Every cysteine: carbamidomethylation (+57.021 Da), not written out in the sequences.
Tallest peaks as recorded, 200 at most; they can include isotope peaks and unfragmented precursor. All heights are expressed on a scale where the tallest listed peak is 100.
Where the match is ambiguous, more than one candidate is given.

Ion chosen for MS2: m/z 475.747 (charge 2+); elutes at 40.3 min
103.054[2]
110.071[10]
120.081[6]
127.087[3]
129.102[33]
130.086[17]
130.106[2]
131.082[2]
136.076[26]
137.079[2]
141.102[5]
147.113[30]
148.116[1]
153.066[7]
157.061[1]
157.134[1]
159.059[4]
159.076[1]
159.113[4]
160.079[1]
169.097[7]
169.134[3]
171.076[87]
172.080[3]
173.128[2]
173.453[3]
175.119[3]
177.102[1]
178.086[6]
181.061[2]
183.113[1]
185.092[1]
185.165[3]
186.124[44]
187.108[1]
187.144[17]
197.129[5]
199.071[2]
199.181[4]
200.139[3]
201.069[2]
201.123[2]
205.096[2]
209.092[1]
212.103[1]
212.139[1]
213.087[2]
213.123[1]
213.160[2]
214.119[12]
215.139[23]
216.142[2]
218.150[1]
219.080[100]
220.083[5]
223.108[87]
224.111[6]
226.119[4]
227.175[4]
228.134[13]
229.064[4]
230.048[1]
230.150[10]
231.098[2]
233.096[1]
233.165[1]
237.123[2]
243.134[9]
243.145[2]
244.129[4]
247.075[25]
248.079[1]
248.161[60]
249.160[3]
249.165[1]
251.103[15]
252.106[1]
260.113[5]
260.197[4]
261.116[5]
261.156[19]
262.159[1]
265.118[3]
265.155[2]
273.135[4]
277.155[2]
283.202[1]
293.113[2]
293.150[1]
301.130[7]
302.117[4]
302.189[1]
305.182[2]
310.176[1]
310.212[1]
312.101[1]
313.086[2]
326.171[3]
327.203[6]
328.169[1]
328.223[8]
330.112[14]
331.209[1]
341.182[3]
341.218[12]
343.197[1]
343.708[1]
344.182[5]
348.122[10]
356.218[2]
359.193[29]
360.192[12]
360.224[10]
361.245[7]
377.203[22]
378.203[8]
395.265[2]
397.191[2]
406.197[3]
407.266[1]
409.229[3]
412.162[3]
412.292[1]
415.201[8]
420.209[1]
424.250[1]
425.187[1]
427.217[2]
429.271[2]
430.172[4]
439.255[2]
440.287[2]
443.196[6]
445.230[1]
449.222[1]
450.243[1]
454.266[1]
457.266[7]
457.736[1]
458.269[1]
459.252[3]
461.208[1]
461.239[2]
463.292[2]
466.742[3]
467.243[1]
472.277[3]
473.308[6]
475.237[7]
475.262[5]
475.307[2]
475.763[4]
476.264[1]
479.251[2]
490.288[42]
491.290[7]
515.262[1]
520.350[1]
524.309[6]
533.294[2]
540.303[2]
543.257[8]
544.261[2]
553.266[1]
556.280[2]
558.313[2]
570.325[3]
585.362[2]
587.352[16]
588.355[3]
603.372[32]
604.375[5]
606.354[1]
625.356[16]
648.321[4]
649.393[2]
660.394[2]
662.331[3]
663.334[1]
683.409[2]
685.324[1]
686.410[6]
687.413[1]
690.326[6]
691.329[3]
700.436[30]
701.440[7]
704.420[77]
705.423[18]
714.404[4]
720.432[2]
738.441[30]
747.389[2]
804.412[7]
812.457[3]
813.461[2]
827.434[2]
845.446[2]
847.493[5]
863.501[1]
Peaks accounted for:
y1: 147.113
y2: 248.161
y3: 377.203
y4: 490.288
y5: 603.372
y5^2+: 302.189
y6: 704.420
b2: 247.075
b3: 348.122
b4: 461.208
y1-H2O: 129.102
y1-NH3: 130.086
y2-H2O: 230.150
y3-H2O: 359.193
y4-H2O: 472.277
y5-H2O: 585.362
y6-H2O: 686.410
y6-H2O^2+: 343.708
y7-H2O^2+: 409.229
b2-H2O: 229.064
b3-H2O: 330.112
b4-H2O: 443.196
b5-H2O: 556.280
b6-H2O: 685.324
a2: 219.080
precursor-H2O^2+: 466.742
internal TLI-H2O: 310.212
internal IET-H2O: 326.171
internal TLI: 328.223
internal IET: 344.182
internal LIE: 356.218
internal TLIE: 457.266
y1-H2O M+1: 130.106
y1 M+1: 148.116
a2 M+1: 220.083
b2 M+1: 248.079
y2 M+1: 249.165
y3 M+1: 378.203
internal TLIE M+1: 458.269
precursor-H2O^2+ M+1: 467.243
y4 M+1: 491.290
y5 M+1: 604.375
y6-H2O M+1: 687.413
y6 M+1: 705.423
Assignment: DMTLIETK
Est. probability: 99%
Mods: none
Further peaks fit a co-eluting peptide: NVITYITK/2 at m/z 476.28, with b2 214.119, b3 327.203, y3 361.245, y4 524.309, y5 625.356, y6 738.441

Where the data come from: Organisms in this study: Sulfurospirillum multivorans and Sulfurospirillum cavolei NBRC 109482. Recorded for this sample: material: cells; extract: crude extract, short SDS gel cleanup. Peptides were produced with trypsin as the protease. For these measurements the instrument was Orbitrap Fusion and fragmentation was done by HCD.